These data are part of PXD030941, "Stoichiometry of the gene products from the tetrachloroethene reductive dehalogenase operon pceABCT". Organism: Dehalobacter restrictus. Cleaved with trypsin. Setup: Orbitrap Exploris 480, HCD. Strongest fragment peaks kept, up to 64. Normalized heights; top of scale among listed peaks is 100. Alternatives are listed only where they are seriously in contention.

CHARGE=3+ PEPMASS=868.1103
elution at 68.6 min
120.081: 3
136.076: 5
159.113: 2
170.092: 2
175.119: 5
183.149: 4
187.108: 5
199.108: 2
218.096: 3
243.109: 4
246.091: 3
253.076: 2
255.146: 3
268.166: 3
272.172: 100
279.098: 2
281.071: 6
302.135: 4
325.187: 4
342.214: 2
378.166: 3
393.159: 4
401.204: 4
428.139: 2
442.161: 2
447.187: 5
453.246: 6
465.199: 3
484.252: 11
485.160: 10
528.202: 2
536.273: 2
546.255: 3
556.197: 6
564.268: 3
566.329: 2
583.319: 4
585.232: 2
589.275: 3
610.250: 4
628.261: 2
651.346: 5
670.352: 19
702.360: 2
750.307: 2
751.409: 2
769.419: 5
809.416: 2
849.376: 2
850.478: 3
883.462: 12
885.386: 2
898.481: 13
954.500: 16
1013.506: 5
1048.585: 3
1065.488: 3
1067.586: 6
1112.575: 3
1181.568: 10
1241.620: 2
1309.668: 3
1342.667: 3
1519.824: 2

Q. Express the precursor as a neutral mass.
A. 2601.309 Da, where the mass equals 3 times (m/z − 1.00728).

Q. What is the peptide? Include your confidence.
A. VSVDYYGTPTPINQLANVSVPDPR [99%]

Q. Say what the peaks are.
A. {"immonium Y": 136.08, "a2": 159.11, "y1": 175.12, "b2": 187.11, "TP internal": 199.11, "NQ internal": 243.11, "y2-NH3": 255.15, "b3-H2O": 268.17, "y2": 272.17, "DY internal": 279.10, "SVD internal": 302.14, "PIN internal": 325.19, "VDY internal": 378.17, "b4": 401.20, "DYY internal": 442.16, "PINQ internal": 453.25, "SVDY internal": 465.20, "y4": 484.25, "a5": 536.27, "b5-H2O": 546.26, "b5": 564.27, "PINQL internal": 566.33, "y5": 583.32, "PTPINQ internal": 651.35, "y6": 670.35, "y7-H2O": 751.41, "y7": 769.42, "y8": 883.46, "y9": 954.50, "b10-H2O": 1065.49, "y10": 1067.59, "y14": 1519.82}

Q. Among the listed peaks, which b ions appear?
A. b2, b4 and b5.

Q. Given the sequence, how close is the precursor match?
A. Referenced to the computed m/z of 868.1098, the error is +0.6 ppm.

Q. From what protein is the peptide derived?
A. Ribosome-recycling factor (frr, A0A857DIN4), residues 40 to 63.

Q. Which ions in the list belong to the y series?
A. y1, y2, y4, y5, y6, y7, y8, y9, y10 and y14.